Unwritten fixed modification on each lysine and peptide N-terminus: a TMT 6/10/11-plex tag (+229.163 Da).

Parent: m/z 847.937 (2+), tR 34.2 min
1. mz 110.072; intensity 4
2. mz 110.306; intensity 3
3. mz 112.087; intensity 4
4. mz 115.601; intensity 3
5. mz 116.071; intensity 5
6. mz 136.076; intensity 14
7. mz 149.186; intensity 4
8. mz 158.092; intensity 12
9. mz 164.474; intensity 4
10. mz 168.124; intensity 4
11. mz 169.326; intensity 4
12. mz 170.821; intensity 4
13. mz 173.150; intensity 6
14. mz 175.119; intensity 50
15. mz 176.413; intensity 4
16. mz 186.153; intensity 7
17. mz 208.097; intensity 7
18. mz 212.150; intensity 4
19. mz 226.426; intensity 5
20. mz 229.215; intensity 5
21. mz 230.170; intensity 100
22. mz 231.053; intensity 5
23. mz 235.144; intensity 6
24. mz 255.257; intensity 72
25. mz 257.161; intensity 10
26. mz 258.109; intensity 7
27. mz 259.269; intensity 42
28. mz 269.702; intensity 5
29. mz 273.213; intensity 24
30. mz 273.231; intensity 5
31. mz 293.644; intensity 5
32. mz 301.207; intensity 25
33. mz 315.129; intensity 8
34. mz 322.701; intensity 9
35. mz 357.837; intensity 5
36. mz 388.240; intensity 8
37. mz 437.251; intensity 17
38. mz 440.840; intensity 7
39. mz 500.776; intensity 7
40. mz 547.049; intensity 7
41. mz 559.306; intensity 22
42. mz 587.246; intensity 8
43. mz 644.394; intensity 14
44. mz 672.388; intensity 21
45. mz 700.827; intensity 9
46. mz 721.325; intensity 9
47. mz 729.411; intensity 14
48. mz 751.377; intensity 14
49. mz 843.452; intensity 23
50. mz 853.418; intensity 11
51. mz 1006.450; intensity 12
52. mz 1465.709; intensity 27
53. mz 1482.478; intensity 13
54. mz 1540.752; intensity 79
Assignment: ASGGGIGNTGQEYVR
Probability correct: 99%
Other possibilities: none close
Calculated monoisotopic mass: 1693.8587 Da | Matched intensity: 47% | Backbone bonds with an ion: 9 of 14 | Specificity: one end was not made by the enzyme | Residues the ladder does not order: G10-E12, Y13-V14
Peak identities: 175.119: y1; 437.251: y3; 751.377: y6; 301.207: b1; 388.240: b2; 559.306: b5; 672.388: b6; 729.411: b7; 843.452: b8; 158.092: y1-NH3; 257.161: y2-NH3; 273.213: a1; 644.394: a6; 315.129: GQE internal; 112.087: imm(R-NH3); 136.076: imm(Y); 230.170: whole tag

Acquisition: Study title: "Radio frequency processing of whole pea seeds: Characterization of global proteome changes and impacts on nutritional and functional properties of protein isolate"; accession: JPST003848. Species of origin: Lathyrus oleraceus subsp. oleraceus. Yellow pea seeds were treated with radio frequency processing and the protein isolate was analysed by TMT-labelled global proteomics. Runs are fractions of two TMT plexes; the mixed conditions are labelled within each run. The digest was prepared with trypsin. Source instrument: Q Exactive.